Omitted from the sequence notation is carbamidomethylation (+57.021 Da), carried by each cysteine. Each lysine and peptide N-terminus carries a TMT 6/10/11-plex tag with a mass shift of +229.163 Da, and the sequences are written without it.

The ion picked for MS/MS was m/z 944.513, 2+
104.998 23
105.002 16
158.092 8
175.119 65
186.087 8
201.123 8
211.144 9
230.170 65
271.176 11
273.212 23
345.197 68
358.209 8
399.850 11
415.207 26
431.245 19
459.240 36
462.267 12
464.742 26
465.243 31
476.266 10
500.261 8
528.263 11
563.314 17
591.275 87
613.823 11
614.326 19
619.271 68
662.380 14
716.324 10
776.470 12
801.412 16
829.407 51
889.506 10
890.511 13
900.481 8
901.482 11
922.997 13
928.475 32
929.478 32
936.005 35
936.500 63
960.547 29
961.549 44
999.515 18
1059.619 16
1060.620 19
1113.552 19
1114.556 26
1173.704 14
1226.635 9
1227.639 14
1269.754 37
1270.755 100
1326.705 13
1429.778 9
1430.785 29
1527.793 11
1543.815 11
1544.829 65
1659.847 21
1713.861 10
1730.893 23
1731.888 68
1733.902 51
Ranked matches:
  DNCPLVANLVTSSLR: almost certain
Calculated mass: 1887.0087 Da; Source protein: DNA polymerase delta catalytic subunit (Pold1, O54747); Species: Rattus norvegicus
Labelled peaks:
a3: 591.275
b1: 345.197
b3: 619.271
tag ion: 230.170
y1: 175.119
prec-NH3++ isotope: 936.500
b5: 829.407
y12: 1269.754
b2: 459.240
prec-NH3++: 936.005
b6 isotope: 929.478
b6: 928.475
y9: 960.547
b8 isotope: 1114.556
y10 isotope: 1060.620
b8: 1113.552
a2: 431.245
b7: 999.515
y5: 563.314
a5: 801.412
y10: 1059.619
y6: 662.380
y4: 462.267
y14: 1543.815
y2-NH3: 271.176
b4: 716.324
y8: 889.506
int PL: 211.144
b9: 1226.635
y13: 1429.778
a6: 900.481
int AN: 186.087
y3-NH3: 358.209
y1-NH3: 158.092
int VT: 201.123

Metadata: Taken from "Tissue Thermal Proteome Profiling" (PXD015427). The biological source of the sample is Rattus norvegicus. For digestion, trypsin was used. These are HCD spectra acquired on Q Exactive.